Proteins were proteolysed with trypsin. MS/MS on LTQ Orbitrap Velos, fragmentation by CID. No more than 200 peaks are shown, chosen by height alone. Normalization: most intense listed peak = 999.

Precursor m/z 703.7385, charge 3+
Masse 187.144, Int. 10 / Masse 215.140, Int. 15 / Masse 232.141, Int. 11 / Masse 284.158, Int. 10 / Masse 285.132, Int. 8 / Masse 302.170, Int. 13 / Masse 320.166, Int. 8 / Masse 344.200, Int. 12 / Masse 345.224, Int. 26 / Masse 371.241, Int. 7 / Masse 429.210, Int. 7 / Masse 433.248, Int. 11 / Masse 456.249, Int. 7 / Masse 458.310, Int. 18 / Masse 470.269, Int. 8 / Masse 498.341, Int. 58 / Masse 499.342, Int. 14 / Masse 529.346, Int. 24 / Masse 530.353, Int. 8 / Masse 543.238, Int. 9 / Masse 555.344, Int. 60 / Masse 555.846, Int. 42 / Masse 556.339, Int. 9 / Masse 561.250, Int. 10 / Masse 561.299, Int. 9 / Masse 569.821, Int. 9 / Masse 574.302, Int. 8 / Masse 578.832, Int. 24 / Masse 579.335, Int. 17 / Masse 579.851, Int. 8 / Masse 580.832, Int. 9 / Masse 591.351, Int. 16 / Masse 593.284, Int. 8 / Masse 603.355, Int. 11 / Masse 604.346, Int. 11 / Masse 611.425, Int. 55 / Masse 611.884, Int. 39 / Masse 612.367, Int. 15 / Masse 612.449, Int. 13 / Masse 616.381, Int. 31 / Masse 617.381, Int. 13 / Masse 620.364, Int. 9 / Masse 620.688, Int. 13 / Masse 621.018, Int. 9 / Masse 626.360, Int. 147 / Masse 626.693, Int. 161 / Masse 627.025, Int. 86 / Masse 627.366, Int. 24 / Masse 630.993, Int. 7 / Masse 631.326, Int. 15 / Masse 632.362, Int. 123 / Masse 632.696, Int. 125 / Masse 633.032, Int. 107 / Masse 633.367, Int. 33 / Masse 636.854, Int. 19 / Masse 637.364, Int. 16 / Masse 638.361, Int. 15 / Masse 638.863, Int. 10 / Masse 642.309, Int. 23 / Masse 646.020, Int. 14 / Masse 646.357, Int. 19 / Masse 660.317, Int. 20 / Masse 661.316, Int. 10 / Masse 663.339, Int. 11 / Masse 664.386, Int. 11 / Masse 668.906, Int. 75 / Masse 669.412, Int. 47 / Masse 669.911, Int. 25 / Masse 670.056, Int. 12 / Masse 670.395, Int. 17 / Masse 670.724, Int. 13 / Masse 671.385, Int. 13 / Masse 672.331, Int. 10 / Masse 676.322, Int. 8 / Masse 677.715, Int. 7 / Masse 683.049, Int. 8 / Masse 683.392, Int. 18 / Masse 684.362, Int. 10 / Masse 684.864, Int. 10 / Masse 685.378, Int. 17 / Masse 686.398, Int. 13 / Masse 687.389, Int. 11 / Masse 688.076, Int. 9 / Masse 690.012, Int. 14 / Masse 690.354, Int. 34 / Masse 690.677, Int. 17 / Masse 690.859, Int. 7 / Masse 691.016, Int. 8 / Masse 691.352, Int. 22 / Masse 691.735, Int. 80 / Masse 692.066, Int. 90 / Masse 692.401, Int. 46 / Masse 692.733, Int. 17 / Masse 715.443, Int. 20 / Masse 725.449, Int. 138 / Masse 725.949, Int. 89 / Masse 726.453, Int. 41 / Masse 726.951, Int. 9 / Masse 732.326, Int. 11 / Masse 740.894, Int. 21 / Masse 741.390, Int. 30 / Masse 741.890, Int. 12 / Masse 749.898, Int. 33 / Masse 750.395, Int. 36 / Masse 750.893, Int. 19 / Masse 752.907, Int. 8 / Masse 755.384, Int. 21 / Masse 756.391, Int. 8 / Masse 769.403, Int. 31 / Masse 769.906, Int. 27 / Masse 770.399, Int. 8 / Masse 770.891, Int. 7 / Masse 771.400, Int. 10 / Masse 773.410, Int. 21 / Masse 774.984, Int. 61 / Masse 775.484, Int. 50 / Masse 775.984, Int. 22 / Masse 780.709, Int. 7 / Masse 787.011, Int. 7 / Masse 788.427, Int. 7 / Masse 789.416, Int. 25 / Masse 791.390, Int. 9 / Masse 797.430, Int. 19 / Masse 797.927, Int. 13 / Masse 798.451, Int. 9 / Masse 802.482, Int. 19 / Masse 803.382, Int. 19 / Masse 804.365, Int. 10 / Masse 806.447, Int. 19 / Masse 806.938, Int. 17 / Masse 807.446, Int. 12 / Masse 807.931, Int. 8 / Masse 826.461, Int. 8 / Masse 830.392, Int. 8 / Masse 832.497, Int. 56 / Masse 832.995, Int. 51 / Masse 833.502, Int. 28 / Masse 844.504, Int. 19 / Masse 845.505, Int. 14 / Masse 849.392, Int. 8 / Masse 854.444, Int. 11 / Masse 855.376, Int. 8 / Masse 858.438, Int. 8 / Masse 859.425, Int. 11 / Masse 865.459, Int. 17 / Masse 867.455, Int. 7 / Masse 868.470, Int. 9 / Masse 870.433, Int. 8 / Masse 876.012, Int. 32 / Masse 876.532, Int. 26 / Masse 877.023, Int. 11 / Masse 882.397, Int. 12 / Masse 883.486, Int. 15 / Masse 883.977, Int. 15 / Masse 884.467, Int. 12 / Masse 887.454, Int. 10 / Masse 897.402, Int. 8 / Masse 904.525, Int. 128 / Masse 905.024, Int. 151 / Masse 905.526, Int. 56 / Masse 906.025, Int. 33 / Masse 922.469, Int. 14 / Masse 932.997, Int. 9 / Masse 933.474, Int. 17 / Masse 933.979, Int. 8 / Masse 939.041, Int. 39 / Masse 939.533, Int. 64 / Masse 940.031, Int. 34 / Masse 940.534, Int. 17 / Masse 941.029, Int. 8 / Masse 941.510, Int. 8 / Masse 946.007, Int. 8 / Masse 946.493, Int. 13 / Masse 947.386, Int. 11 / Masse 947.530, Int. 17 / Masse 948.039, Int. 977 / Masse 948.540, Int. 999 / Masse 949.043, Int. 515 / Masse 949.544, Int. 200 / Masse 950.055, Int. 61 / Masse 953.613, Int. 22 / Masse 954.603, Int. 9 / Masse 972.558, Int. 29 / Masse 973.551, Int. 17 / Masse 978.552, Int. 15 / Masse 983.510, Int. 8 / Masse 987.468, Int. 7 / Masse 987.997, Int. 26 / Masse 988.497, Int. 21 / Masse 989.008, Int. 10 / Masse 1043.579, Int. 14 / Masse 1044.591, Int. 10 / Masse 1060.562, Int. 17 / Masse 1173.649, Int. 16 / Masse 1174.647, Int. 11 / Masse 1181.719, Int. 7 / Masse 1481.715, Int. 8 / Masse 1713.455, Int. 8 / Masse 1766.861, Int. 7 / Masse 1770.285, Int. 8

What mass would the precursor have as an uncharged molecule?
2108.194 Da. Working: subtract the proton mass 1.00728 from the m/z, then multiply by 3.

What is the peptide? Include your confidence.
#1 TLSGSDVLNLRDQVLPLLR | very high

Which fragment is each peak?
a2 at 187.14 | b2 at 215.14 | b3-H2O at 284.16 | b3 at 302.17 | internal-DQVL at 456.25 | y4 at 498.34 | y4+i at 499.34 | b6-H2O at 543.24 | y9^2 at 555.34 | y9^2+i at 555.85 | b6 at 561.25 | b11-H2O^2 at 569.82 | y16^3 at 603.36 | y5 at 611.43 | y10^2 at 611.88 | y17^3 at 632.36 | y17^3+i at 632.70 | y17^3+2i at 633.03 | y17^3+3i at 633.37 | b7-H2O at 642.31 | b7 at 660.32 | b7+i at 661.32 | y11^2 at 668.91 | y11^2+i at 669.41 | y11^2+2i at 669.91 | y18^3 at 670.06 | y18^3+i at 670.40 | y18^3+2i at 670.72 | y12^2 at 725.45 | y12^2+i at 725.95 | y12^2+2i at 726.45 | y12^2+3i at 726.95 | b14-H2O^2 at 740.89 | b14-NH3^2 at 741.39 | b14-NH3^2+i at 741.89 | b14^2 at 749.90 | b14^2+i at 750.40 | b14^2+2i at 750.89 | b8 at 773.41 | y13^2 at 774.98 | y13^2+i at 775.48 | y13^2+2i at 775.98 | b15-H2O^2 at 797.43 | b15-H2O^2+i at 797.93 | b15^2 at 806.45 | y14^2 at 832.50 | y14^2+i at 833.00 | y14^2+2i at 833.50 | y15^2 at 876.01 | b9 at 887.45 | y16^2 at 904.53 | y16^2+i at 905.02 | y16^2+2i at 905.53 | y16^2+3i at 906.03 | y17-H2O^2 at 939.04 | y17-NH3^2 at 939.53 | y17-NH3^2+i at 940.03 | y17-NH3^2+2i at 940.53 | y17-NH3^2+3i at 941.03 | y17^2 at 948.04 | y17^2+i at 948.54 | y17^2+2i at 949.04 | y17^2+3i at 949.54 | b10-NH3 at 983.51